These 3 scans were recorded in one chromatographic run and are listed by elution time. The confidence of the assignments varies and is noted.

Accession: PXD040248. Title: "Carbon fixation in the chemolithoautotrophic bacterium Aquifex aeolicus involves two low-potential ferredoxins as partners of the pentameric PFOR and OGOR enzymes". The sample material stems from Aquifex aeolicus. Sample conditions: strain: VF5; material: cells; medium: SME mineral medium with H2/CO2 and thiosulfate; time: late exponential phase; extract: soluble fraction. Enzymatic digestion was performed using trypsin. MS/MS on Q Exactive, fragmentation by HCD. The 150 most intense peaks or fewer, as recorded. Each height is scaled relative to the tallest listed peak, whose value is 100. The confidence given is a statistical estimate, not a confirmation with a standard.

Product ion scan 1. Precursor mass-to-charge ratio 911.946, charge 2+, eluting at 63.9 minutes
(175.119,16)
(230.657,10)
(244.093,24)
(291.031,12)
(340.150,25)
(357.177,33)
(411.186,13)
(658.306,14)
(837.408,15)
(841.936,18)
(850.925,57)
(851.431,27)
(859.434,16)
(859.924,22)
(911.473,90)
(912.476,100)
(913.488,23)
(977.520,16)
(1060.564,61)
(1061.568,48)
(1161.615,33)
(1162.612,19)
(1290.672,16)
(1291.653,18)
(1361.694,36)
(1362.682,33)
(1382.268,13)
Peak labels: -
Peptide: not identified

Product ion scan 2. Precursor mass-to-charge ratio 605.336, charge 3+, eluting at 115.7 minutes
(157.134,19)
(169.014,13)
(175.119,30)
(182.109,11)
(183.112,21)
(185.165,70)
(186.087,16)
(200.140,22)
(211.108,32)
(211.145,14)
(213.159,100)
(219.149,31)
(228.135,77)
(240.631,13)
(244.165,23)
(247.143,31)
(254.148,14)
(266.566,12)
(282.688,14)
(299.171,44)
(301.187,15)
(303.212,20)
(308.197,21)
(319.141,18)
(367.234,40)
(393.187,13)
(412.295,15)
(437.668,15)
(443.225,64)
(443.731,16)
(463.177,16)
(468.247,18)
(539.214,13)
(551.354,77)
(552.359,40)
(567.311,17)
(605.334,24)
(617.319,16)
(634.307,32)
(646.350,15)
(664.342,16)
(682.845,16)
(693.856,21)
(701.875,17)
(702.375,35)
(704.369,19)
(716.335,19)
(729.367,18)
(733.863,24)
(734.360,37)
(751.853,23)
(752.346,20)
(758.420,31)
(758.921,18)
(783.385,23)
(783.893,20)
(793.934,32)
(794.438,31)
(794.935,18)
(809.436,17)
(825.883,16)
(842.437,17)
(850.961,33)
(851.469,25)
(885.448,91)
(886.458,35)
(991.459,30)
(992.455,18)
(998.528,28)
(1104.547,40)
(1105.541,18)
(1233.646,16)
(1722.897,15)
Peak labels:
y5+ 634.307
y8+ +DEL 991.459
y9+ +I 1104.547
y12++ +GIK 701.875
y13++ +L 758.420
y14++ +A 793.934
y15++ +N 850.961
b2+ +LN 228.135
b3+ +A 299.171
y6-H2O+ 729.367
y15-NH3++ 842.437
b2-NH3+ 211.108
a2+ 200.140
precursor+++ 605.334
internal-LGIK 412.295
y13++ M+1 758.921
y14++ M+1 794.438
y14++ M+2 794.935
y15++ M+1 851.469
y8+ M+1 992.455
y9+ M+1 1105.541
Peptide: LNALGIKIDELTEEQK
Match probability: 90%
Lower-ranked matches: n/a

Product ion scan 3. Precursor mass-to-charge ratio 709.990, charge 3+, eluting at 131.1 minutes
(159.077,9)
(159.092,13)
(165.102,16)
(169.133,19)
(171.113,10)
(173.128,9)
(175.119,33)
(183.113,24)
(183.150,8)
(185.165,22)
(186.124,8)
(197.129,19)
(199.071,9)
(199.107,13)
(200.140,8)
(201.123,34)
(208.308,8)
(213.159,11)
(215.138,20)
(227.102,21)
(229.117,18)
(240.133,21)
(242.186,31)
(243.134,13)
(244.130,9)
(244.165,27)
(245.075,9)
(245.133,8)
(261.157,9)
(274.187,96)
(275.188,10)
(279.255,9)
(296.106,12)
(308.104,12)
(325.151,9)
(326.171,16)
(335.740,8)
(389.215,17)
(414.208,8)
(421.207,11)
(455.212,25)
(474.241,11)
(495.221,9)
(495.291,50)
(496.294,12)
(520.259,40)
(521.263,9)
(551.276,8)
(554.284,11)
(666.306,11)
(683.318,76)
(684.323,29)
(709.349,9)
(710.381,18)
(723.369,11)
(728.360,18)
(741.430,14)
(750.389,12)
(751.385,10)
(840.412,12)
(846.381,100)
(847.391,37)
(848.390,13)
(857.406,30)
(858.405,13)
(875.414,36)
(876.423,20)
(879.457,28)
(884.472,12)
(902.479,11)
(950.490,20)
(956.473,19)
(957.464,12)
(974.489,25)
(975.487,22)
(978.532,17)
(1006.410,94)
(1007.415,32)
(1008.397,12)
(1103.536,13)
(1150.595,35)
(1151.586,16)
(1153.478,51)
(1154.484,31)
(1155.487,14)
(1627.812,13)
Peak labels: -
Peptide: unassigned
Seems to contain ions of: EKYPEVEVFC[+57.0215]YYMDVR (3+, m/z 709.66): y1+ 175.119, y2+ 274.187, y3+ 389.215, b3+ 421.207, y4+ 520.259, y5+ 683.318, y6+ 846.381, b7+ 875.414, b8+ 974.489, y7+ 1006.410, y8+ 1153.478